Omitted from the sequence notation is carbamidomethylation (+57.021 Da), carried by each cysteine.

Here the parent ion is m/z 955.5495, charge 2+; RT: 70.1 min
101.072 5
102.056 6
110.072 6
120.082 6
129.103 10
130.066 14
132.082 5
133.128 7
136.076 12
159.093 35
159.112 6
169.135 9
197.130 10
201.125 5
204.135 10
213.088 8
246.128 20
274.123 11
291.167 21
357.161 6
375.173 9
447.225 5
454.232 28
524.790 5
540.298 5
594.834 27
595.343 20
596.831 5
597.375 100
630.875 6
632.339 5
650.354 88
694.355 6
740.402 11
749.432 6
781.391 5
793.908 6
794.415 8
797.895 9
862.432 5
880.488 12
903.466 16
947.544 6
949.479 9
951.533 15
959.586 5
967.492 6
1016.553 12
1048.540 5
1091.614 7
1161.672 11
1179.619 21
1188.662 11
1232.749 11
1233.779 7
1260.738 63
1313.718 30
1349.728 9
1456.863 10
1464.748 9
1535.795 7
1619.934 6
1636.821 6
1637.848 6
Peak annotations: y(2) (204.135) | y(3) (291.167) | y(4) (454.232) | y(6) (650.354) | y(7) (749.432) | y(13) (1313.718) | b(5) (597.375) | b(8) (880.488) | b(9) (951.533) | b(10)++ (524.790) | b(11) (1161.672) | b(12) (1260.738) | b(12)++ (630.875) | b(14) (1456.863) | b(15) (1619.934) | y(1)-H2O (129.103) | y(6)-H2O (632.339) | a(12) (1232.749) | int VP-CO (169.135) | int VP (197.130) | int DP (213.088) | int PVYS (447.225) | immonium E (102.056) | immonium Y (136.076)
Sequence: RLVLDPGEAPLVPVYSGK [very strong]
Mods: none | Monoisotopic mass: 1909.0673 Da | Error: +9.0 ppm | Bond coverage: 9 of 17 | Precursor neutral mass: 1909.084 Da

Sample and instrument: Organism(s): Homo sapiens. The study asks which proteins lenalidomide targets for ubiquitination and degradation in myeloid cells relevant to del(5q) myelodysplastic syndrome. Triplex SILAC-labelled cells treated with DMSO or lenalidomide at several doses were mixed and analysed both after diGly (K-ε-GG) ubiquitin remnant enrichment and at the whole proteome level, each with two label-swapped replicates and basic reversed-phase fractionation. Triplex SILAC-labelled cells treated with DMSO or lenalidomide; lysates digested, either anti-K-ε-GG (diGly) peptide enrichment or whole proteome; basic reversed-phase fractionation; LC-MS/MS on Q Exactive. Conditions of this sample: extract: whole proteome; method: triplex SILAC (light/medium/heavy), basic reversed-phase fractionation, Q Exactive; silac mix: light DMSO, medium lenalidomide 1 uM, heavy lenalidomide 10 uM; fraction: 15. Proteins were proteolysed with trypsin. Fragmentation by HCD.